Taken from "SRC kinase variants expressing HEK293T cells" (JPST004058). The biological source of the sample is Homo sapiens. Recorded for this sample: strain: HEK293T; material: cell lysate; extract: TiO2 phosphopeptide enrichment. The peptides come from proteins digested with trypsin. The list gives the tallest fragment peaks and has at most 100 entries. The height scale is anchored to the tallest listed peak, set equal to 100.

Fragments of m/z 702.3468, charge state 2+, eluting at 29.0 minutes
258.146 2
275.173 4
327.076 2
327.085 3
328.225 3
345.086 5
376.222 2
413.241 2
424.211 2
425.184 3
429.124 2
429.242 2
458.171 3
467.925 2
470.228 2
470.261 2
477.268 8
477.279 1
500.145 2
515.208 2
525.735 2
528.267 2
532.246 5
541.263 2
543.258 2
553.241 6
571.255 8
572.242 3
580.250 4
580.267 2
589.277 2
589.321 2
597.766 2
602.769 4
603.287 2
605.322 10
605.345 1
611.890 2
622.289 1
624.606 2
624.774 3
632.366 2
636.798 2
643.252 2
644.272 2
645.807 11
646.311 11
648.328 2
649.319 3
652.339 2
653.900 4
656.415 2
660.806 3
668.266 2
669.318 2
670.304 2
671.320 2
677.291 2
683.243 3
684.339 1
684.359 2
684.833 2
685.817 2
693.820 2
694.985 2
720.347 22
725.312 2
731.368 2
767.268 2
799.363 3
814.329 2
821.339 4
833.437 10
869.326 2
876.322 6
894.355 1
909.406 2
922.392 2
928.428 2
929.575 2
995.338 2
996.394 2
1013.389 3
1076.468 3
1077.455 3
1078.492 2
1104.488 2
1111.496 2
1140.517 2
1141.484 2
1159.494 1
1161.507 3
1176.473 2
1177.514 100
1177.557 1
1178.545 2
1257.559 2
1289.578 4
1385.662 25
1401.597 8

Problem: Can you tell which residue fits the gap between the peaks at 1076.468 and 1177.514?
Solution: That is a gap of 101.046, so it matches threonine (T) (residue mass 101.048).

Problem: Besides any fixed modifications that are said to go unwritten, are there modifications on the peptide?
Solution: Yes. To be listed: phosphorylation on Y4.

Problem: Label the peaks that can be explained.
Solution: y2 at 275.17; y3 at 376.22; y4 at 477.27; y5 at 605.32; y6 at 720.35; y7 at 833.44; y8 at 1076.47; y9 at 1177.51; y10^2 at 645.81; b3 at 328.23; b4 at 571.26; b5 at 684.34; b6 at 799.36; b10 at 1257.56; y2-17 at 258.15; y9-18 at 1159.49; y9-18^2 at 580.25; y10-18^2 at 636.80; b4-18 at 553.24; b7-18 at 909.41; b9-18 at 1111.50; a4 at 543.26; prec-17^2 at 693.82; int TY(+79.97)-18 at 327.08; int TY(+79.97) at 345.09; int ITY(+79.97) at 458.17; y10^2 isotope at 646.31

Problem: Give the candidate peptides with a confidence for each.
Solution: LITY(+79.97)LDQTTQK
Estimated confidence: 0.99

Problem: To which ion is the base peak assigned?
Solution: The ion observed at m/z 1177.514 is y9. It represents the last 9 residues (TYLDQTTQK), charge 1+.